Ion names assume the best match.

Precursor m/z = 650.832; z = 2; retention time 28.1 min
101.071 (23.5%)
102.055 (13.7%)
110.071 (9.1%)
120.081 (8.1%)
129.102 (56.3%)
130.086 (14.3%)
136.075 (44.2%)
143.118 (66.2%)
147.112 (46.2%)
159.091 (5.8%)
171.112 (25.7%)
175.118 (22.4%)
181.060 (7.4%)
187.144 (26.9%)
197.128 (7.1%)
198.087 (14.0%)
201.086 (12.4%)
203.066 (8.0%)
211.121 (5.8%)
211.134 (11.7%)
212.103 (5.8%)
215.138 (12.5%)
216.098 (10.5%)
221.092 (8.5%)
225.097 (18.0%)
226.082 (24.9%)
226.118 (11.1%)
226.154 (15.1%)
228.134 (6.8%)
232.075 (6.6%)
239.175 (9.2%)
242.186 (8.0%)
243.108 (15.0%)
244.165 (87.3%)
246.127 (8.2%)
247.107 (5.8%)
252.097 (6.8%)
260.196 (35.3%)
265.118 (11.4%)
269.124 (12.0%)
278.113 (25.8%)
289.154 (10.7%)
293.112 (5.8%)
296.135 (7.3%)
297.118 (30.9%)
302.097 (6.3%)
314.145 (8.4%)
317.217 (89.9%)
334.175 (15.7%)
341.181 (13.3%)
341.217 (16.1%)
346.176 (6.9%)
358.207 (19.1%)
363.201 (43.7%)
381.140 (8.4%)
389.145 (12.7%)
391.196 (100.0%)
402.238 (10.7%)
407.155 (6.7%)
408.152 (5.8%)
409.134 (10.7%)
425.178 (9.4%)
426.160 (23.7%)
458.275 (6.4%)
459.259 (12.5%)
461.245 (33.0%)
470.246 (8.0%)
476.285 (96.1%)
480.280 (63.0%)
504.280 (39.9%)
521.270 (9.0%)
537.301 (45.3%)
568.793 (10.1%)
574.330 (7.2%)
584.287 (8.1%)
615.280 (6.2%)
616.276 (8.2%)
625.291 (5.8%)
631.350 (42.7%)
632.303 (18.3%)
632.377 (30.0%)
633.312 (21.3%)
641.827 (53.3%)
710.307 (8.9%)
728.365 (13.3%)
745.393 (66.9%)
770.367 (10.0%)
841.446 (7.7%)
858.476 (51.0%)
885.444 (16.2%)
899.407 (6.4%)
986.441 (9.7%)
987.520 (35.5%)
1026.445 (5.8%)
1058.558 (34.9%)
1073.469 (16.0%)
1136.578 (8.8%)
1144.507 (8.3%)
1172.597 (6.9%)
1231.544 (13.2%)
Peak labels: y7 (745.393) | parent-18^2 (641.827) | y8 (858.476) | y6 (631.350) | y9 (987.520) | y10 (1058.558) | y4 (461.245) | b3-17 (297.118) | b2-17 (226.082) | b4-17 (426.160) | a1 (101.071) | y1 (175.118) | b2-18 (225.097) | b2 (243.108) | imm. E (102.055) | y7-17 (728.365) | b4-18 (425.178) | y10-17^2 (521.270) | b7-17 (710.307) | b3 (314.145) | y8-17 (841.446) | b3-18 (296.135) | y5 (574.330) | y11 (1172.597)
Peptide: QNAELNGITNAR, probability 0.99
Calculated monoisotopic mass: 1299.6531 Da | Explained intensity: 27% | Cleavages seen: 9 of 11 | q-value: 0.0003 | From protein: tRNA (uracil(54)-C(5))-methyltransferase (LOC116304821, A0A6P8ITD0) | Order not shown by the fragments: T9-A11

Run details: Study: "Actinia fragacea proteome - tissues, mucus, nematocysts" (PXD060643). The material is from Actinia fragacea. Sample details: material: nematocysts; extract: SDT buffer protein extract, trypsin digest. Protease for the digest: trypsin. Run on Q Exactive HF.